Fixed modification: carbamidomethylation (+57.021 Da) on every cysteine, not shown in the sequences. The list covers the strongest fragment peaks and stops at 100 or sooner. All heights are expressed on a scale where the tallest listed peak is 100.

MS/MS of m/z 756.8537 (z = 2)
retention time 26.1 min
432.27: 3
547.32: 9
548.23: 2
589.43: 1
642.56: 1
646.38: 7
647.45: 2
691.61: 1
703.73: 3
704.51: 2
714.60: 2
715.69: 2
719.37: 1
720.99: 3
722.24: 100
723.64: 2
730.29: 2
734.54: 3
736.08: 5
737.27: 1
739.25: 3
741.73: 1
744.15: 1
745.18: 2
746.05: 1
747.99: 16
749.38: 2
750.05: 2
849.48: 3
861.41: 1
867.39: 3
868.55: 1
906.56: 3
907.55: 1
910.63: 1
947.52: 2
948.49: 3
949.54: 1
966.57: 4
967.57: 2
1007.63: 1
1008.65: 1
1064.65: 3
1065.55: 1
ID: MTDTGTFIVN[+0.9840]GAER (98%)
Mods: deamidation on N10 | Elemental formula: C63H101N17O24S | Calculated mass: 1511.6926 Da | Bond coverage: 5 of 13 | Source protein: DNA-directed RNA polymerase subunit beta (rpoB, A0AAC9W5P9) | Location: 118-131 | Taxon: Eubacterium limosum
Marked peaks:
432.27	y4
547.32	y5
646.38	y6
906.56	y8
1064.65	y10
867.39	b8
966.57	b9
849.48	b8-H2O
948.49	b9-H2O
747.99	prec-H2O++
548.23	y5 isotope
647.45	y6 isotope
868.55	b8 isotope
907.55	y8 isotope
949.54	b9-H2O isotope
967.57	b9 isotope
1065.55	y10 isotope

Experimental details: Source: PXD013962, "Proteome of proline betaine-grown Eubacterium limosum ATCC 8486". The biological source of the sample is Eubacterium limosum. The study asks which enzymes let the human gut acetogen Eubacterium limosum demethylate proline betaine to N-methyl proline. Cells grown on defined medium with proline betaine were profiled by proteomics, and the proteomes were compared with lactate-grown cells to find the proline betaine:tetrahydrofolate methyltransferase system. The sample: strain: ATCC 8486; material: cells; medium: defined medium with 50 mM proline betaine; treatment: growth substrate proline betaine. Digestion protease: trypsin. Acquisition instrument: Orbitrap Fusion. Fragments were measured at unit resolution, so match them within 0.5 m/z.